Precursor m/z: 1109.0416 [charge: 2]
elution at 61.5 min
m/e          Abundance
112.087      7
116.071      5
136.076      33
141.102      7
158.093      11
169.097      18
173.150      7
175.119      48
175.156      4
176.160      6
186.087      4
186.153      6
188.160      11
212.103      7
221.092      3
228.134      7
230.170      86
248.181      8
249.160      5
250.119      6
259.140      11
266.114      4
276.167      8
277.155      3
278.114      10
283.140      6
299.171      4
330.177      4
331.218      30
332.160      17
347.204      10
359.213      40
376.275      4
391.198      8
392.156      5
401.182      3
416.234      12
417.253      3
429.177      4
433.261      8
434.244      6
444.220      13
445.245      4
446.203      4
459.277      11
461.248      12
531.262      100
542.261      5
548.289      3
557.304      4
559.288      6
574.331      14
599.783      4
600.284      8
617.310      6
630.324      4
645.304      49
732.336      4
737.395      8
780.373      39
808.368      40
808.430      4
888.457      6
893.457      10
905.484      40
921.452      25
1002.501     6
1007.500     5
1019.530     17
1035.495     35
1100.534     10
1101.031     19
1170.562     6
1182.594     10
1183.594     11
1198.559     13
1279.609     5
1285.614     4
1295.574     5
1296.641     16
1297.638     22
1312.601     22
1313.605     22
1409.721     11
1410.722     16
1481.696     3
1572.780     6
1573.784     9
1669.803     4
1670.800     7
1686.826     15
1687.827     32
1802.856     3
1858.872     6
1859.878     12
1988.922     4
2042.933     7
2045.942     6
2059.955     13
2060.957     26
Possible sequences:
1. (tmt)-EGDNYLNYNPAYLNATR - 0.99
PTMs: a TMT 6/10/11-plex tag on the N-terminus | Backbone bonds with an ion: 16 of 16 | Species: Synechococcus elongatus | Neutral mass: 2216.069 Da
Fragment ions: b3 at 531.262; tag ion at 230.170; b4 at 645.304; y1 at 175.119; y8 at 905.484; b5 at 808.368; b1 at 359.213; a5 at 780.373; b7 at 1035.495; immonium Y at 136.076; a1 at 331.218; b6 at 921.452; b9 M+1 at 1313.605; b9 at 1312.601; y11 M+1 at 1297.638; parent-17^2 M+1 at 1101.031; PA internal at 169.097; y9 at 1019.530; PAY internal at 332.160; y12 M+1 at 1410.722; y11 at 1296.641; y14 at 1686.826; y5 at 574.331; y4-17 at 444.220; b8 at 1198.559; y16 M+1 at 1859.878; b2 at 416.234; y4 at 461.248; y10 M+1 at 1183.594; y1-17 at 158.093; y12 at 1409.721; y2-17 at 259.140; y10 at 1182.594; y3 at 347.204; NY internal at 278.114; parent-17^2 at 1100.534; a6 at 893.457; y13 M+1 at 1573.784; NYL internal at 391.198; y2 at 276.167; y6 at 737.395; NP internal at 212.103; LN internal at 228.134; y14-17 M+1 at 1670.800; PA-28 internal at 141.102; immonium R-17 at 112.087; NPA internal at 283.140; PAYLN internal at 559.288; y13 at 1572.780; y9-17 at 1002.501; a8 at 1170.562; NY-28 internal at 250.119; a4 at 617.310; y16 at 1858.872; y8-17 at 888.457; a7 at 1007.500; y11-17 at 1279.609; YL-28 internal at 249.160; NYN internal at 392.156; b9-17 at 1295.574; YNPA internal at 446.203; y7 at 808.430; PAYLNA internal at 630.324; NA internal at 186.087; PAYL internal at 445.245; LNA internal at 299.171; y3-17 at 330.177; y14-17 at 1669.803; y5-17 at 557.304; YL internal at 277.155

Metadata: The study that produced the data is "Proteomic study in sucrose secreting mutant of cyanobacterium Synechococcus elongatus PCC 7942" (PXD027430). The sample originates from Synechococcus elongatus PCC 7942 = FACHB-805. Proteomic analysis of a Synechococcus elongatus PCC 7942 strain engineered for inducible sucrose secretion, to see how sucrose export changes the proteome. Samples were TMT-labelled and pooled, so the single run holds several conditions mixed together. Cleavage enzyme: trypsin. MS instrument: Q Exactive HF.